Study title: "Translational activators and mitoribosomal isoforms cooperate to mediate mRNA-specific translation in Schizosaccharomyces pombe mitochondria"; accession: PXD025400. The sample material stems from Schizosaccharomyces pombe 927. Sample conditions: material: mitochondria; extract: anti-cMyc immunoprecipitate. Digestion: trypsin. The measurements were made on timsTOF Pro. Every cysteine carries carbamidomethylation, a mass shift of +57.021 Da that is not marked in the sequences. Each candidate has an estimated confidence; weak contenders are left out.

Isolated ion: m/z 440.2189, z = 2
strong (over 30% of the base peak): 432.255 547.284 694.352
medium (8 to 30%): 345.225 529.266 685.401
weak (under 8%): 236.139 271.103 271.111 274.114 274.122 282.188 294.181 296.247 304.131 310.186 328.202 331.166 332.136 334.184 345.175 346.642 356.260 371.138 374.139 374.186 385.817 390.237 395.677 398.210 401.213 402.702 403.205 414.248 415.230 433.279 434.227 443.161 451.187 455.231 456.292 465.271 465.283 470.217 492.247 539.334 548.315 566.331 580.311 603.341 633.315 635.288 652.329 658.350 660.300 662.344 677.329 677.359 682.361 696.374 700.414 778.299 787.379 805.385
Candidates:
* GQFDSGLR	99%
Modifications: none | Mass error: -1.6 ppm | Explained intensity: 67% | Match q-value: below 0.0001 | Source protein: Succinate--CoA ligase [ADP-forming] subunit beta, mitochondrial (SPCC1620.08, O94415) | Residues: 79-86 | Protein's organism: Schizosaccharomyces pombe | Measured neutral mass: 878.423 Da | Residues the ladder does not order: G1-Q2, G6-R8
What each peak is:
345.23: y3
432.26: y4
547.28: y5
694.35: y6
328.20: y3-NH3
414.25: y4-H2O
415.23: y4-NH3
529.27: y5-H2O
677.33: y6-NH3
805.39: y7-NH3
402.70: y7-H2O^2+